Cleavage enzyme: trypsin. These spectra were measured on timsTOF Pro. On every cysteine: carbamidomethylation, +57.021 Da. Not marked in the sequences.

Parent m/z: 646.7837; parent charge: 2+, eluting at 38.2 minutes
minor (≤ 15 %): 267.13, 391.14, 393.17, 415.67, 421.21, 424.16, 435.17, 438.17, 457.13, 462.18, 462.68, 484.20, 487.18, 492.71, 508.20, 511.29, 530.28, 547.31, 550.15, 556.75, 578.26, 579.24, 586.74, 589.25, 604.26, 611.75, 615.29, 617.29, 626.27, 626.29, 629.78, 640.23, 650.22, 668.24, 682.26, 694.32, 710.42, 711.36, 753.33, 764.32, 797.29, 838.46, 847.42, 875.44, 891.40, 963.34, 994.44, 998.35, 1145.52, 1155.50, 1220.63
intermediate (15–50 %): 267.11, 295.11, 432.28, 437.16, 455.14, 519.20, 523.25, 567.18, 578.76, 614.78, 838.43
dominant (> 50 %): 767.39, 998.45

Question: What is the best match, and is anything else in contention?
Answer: M[+15.9949]FCAGYDTIAK (prob. 99%)

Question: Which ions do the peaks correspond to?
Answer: {"767.39": "y7", "998.45": "y9", "432.28": "y4", "838.43": "y8", "455.14": "b3", "295.11": "b2", "267.11": "a2", "437.16": "GYDT internal", "519.20": "b5-CH4SO", "391.14": "b3-CH4SO", "547.31": "y5", "1145.52": "y10", "530.28": "y5-NH3", "682.26": "b6-CH4SO", "462.18": "b4-CH4SO"}

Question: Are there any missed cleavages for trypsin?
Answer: There are none.